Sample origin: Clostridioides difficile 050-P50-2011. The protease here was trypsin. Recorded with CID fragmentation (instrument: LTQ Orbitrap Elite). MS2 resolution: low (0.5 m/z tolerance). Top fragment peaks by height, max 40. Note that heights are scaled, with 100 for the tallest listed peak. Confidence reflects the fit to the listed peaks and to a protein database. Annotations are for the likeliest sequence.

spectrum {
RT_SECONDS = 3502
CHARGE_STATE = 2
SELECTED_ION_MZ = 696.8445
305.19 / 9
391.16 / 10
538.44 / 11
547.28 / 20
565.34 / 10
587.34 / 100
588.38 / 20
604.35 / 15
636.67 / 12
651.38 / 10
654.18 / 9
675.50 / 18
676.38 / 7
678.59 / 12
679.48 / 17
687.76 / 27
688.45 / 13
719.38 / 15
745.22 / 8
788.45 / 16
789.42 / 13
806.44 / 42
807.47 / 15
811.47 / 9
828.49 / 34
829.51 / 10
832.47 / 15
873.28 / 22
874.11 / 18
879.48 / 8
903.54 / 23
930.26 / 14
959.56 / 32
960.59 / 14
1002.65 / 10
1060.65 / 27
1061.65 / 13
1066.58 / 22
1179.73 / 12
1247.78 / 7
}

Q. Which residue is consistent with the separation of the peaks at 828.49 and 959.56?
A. A residue mass of 131.04, that of methionine (M), matches the observed gap of 131.07.

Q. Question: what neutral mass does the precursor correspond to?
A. 1391.674 Da, i.e. (m/z − 1.00728) × 2.

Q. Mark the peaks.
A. 391.16 = y3 +EDK, 587.34 = y5 +PV, 828.49 = y7 +QL, 959.56 = y8 +M, 1060.65 = y9 +T, 604.35 = y10 2+ +F, 565.34 = b6, 806.44 = b8 +QL, 903.54 = b9 +P, 1002.65 = b10 +V, 811.47 = y7-NH3, 1247.78 = y11-NH3, 547.28 = b6-H2O, 788.45 = b8-H2O, 305.19 = a4, 687.76 = prec-H2O 2+, 588.38 = y5 13C, 807.47 = b8 13C, 829.51 = y7 13C, 960.59 = y8 13C, 1061.65 = y9 13C

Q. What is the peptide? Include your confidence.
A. AGGFTMQLPVEDK
ID confidence: 0.99

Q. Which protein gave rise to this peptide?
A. ATP-dependent zinc metalloprotease FtsH (ftsH, A0A9P3YRT0), residues 453 to 465 (not unique: other genes encoding it, 2).